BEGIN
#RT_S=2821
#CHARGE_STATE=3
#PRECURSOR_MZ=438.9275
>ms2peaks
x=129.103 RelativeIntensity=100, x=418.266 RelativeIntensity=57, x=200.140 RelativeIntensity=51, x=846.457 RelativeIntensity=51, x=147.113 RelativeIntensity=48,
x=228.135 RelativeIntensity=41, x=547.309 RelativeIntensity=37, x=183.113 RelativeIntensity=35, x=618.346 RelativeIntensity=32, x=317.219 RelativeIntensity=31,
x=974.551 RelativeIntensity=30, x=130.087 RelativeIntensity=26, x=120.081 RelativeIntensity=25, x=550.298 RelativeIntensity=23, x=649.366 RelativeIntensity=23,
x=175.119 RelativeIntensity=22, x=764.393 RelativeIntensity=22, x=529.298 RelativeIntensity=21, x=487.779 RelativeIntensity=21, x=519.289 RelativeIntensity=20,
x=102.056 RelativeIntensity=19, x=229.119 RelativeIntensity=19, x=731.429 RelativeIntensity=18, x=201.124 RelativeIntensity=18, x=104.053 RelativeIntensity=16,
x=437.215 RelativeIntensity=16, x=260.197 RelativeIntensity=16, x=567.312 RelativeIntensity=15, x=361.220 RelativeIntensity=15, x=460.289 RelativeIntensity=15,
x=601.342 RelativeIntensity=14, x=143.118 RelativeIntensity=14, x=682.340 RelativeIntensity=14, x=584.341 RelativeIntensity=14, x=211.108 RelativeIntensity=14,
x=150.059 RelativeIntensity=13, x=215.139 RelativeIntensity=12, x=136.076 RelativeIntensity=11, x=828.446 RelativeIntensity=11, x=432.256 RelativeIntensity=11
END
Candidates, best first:
  LNIKDLAETGLK: very strong, 99%
Elemental formula: C58H103N15O19; Bonds covered: 11 of 11; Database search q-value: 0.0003; From protein: Filamin-A-like (LOC116305872, A0A6P8IWE9); Residues: 2640-2651; Cleavage: one end was not made by the enzyme; Order not fixed by the main ion series: none
What each peak is: 147.113 y1+ | 260.197 y2+ | 317.219 y3+ | 418.266 y4+ | 547.309 y5+ | 618.346 y6+ | 731.429 y7+ | 846.457 y8+ | 974.551 y9+ | 487.779 y9++ | 601.342 y11++ | 228.135 b2+ | 584.341 b5+ | 129.103 y1-H2O+ | 130.087 y1-NH3+ | 201.124 y4-NH3++ | 529.298 y5-H2O+ | 828.446 y8-H2O+ | 211.108 b2-NH3+ | 567.312 b5-NH3+ | 519.289 b10-H2O++ | 200.140 a2+ | 229.119 internal-DL | 102.056 immonium E

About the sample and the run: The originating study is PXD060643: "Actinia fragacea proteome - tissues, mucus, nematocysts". Species sampled: Actinia fragacea. The protein sample was treated with trypsin for digestion. Note that the data were acquired on Q Exactive HF with HCD fragmentation.